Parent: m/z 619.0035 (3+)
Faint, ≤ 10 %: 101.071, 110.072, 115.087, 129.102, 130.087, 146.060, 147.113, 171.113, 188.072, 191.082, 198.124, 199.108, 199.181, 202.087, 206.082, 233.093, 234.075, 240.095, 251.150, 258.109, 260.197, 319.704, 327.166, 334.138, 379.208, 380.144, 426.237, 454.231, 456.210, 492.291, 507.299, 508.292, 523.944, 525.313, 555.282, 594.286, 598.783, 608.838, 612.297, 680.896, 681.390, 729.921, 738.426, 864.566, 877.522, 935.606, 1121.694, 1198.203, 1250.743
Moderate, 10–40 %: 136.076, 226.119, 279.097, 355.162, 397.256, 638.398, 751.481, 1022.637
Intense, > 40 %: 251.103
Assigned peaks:
101.071  Q immonium
110.072  H immonium
129.102  y1-H2O
130.087  y1-NH3
136.076  Y immonium
147.113  y1
171.113  internal-TP-CO
198.124  internal-PQ-CO
199.108  internal-TP
226.119  internal-PQ
251.103  a2
251.150  internal-HL
258.109  internal-QE
260.197  y2
279.097  b2
319.704  y5++
327.166  internal-TPQ
355.162  internal-PQE
379.208  internal-LQH
380.144  b3
397.256  y3
454.231  internal-PQEV
456.210  internal-TPQE
492.291  internal-ILQH
508.292  y4-NH3
525.313  y4
612.297  internal-PQEVSA
638.398  y5
680.896  y12-H2O++
681.390  y12-NH3++
729.921  y13-NH3++
738.426  y13++
751.481  y6
864.566  y7
935.606  y8
1022.637  y9
1121.694  y10
1250.743  y11
What it could be:
1) DYTPQEVSAIILQHLK | confident, 99%
Elemental formula: C84H135N21O26; Theoretical neutral mass: 1853.9887 Da; Bonds covered: 13 of 15; Protein: Chaperone protein DnaK (dnaK, P17820); Taxon: Bacillus subtilis; Observed mass: 1853.989 Da

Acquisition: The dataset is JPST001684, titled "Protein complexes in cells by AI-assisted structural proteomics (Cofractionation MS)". Derived from Bacillus subtilis subsp. subtilis str. 168. Sample conditions: strain: 168. Digestion of the proteins employed trypsin. The measurements were made on Q Exactive.